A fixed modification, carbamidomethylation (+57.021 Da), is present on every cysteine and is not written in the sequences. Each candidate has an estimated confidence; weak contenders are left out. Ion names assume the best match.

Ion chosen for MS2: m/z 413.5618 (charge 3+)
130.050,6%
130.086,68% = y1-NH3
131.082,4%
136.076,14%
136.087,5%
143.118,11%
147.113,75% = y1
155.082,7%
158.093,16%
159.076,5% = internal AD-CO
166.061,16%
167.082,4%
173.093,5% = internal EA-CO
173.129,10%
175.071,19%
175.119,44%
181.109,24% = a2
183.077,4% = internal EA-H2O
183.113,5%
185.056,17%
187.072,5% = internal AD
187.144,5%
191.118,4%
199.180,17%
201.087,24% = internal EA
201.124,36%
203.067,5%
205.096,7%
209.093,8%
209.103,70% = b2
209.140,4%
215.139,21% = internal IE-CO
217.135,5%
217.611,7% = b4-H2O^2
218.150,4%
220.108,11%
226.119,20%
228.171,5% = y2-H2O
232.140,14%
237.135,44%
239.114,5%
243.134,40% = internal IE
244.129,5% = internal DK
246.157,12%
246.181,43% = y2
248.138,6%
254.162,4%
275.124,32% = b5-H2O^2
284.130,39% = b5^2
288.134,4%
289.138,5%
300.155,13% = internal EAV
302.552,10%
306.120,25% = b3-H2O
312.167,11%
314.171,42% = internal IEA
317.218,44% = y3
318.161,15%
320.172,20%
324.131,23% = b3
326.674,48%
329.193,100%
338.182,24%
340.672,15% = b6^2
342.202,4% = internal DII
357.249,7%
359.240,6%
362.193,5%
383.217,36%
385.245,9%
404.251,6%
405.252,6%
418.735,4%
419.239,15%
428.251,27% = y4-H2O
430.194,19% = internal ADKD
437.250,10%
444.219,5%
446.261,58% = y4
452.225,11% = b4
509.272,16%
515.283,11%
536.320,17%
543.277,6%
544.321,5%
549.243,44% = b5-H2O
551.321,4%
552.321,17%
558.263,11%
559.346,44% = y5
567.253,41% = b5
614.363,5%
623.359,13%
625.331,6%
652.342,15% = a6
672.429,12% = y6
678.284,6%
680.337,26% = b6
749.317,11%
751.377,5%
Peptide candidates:
  HADKDIIEAVK, very strong, 99%
Modified residues: none | Elemental formula: C54H91N15O18 | Precursor error: -2.5 ppm | Bond coverage: 9 of 10 | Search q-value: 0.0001 | Neutral mass: 1237.664 Da | Residues whose order the peaks leave open: H1-A2

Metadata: In terms of species, the sample is from Cajanus cajan. Sample conditions: material: leaf. Proteins were digested with trypsin. Spectra from Q Exactive HF.